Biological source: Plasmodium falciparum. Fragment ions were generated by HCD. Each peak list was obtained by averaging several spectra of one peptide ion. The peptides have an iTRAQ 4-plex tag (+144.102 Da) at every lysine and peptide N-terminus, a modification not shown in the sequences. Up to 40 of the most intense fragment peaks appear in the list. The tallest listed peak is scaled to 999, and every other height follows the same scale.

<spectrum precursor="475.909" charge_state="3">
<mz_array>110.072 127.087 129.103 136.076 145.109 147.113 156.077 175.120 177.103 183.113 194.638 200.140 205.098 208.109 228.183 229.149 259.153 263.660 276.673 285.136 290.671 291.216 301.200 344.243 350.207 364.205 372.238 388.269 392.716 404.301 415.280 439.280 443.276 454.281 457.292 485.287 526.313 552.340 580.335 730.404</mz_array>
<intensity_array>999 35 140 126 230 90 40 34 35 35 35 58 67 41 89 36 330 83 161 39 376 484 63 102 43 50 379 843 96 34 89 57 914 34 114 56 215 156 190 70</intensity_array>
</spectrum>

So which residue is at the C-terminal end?
Lysine (K).

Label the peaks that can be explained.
{"110.072": "Imm-H", "145.109": "whole tag", "177.103": "int FG-CO", "194.638": "y2²⁺", "205.098": "int FG", "229.149": "y3-H3PO4²⁺", "259.153": "b1", "285.136": "int HF", "290.671": "b4²⁺", "291.216": "y1", "344.243": "a2", "364.205": "b5²⁺", "372.238": "b2", "388.269": "y2", "392.716": "b6²⁺", "415.280": "a3", "443.276": "b3", "457.292": "y3-H3PO4", "552.340": "a4", "580.335": "b4"}

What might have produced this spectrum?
{"NIAHFGSS[Phospho]PK": 0.95}

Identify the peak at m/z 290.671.
Ion: b4²⁺. m/z: 290.671. Corresponds to the first 4 residues (NIAH), charge 2+.